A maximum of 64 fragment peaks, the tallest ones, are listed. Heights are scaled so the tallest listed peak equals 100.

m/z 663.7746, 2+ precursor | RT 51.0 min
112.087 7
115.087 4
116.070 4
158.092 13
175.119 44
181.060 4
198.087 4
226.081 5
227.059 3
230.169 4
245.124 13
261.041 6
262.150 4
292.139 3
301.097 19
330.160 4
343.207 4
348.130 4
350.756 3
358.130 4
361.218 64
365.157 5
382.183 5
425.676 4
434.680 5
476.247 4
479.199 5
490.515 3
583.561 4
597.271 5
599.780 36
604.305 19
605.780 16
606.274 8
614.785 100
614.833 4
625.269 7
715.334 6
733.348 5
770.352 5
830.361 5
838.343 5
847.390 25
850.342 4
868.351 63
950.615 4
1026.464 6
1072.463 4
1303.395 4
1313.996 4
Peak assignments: y1 +R at 175.119 | y2 +S at 262.150 | y3 +V at 361.218 | y4 +D at 476.247 | y6 +GA at 604.305 | y7 +E at 733.348 | y8 +N at 847.390 | y1-NH3 at 158.092 | y2-NH3 at 245.124 | y3-H2O at 343.207 | y7-H2O at 715.334 | y8-NH3 at 830.361 | b2-H3PO4 at 226.081 | b3-H3PO4 at 382.183 | b5-H3PO4 at 625.269 | b8-H3PO4 at 868.351 | b8-H3PO4(2+) at 434.680 | prec-H3PO4(2+) at 614.785 | imm(R-NH3) at 112.087
Proposed peptide: [Acetyl]-S[Phospho]NRNEGADVSR [0.99]
Monoisotopic mass: 1325.5361 Da | Backbone bonds with an ion: 7 of 10 | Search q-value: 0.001

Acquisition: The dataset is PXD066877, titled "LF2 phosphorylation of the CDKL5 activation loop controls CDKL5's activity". Sample: Chlamydomonas reinhardtii. Recorded for this sample: method: TMT 6-plex, Q Exactive Plus. Digestion was done with trypsin. Fragmented by HCD.